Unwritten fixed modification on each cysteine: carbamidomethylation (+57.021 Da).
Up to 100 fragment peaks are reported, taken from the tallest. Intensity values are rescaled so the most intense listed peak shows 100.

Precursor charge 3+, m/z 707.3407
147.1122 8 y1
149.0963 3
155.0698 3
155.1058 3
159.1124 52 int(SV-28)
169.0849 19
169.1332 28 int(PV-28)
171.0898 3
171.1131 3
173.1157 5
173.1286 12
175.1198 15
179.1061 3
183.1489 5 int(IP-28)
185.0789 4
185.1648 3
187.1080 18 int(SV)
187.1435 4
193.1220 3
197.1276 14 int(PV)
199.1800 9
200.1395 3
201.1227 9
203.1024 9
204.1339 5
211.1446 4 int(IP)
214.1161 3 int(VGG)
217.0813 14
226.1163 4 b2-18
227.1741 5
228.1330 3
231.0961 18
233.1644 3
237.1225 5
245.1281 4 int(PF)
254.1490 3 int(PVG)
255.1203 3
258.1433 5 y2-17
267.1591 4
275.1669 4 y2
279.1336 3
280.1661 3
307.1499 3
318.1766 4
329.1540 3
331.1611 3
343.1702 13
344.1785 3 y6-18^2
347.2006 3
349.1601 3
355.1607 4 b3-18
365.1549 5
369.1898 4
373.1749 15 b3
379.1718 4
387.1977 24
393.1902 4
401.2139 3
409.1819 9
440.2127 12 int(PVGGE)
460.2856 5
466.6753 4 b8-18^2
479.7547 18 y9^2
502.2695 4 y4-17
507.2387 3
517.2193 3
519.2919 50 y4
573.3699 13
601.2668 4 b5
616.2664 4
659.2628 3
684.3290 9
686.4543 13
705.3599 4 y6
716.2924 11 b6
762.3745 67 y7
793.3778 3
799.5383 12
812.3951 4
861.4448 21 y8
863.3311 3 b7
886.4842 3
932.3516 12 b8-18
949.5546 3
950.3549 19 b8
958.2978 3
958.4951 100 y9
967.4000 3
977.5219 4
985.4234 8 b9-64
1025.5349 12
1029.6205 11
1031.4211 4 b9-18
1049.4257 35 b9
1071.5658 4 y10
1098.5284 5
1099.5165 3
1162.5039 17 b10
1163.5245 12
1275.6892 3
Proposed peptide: KDEPMDM(ox)SVIPVGGEPFQK
ID confidence: 0.98
Next best: -
Modified residues: oxidation on M7; Elemental formula: C92H146N22O31S2; Theoretical neutral mass: 2118.9966 Da; Precursor error: +1.7 ppm; Bonds covered: 13 of 18; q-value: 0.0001

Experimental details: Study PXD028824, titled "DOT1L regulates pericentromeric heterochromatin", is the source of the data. The sample analysed here came from Mus musculus. Experimental condition: material: embryonic stem cells. Proteins were cut into peptides with trypsin. The experiment used Q Exactive Plus as its mass spectrometer.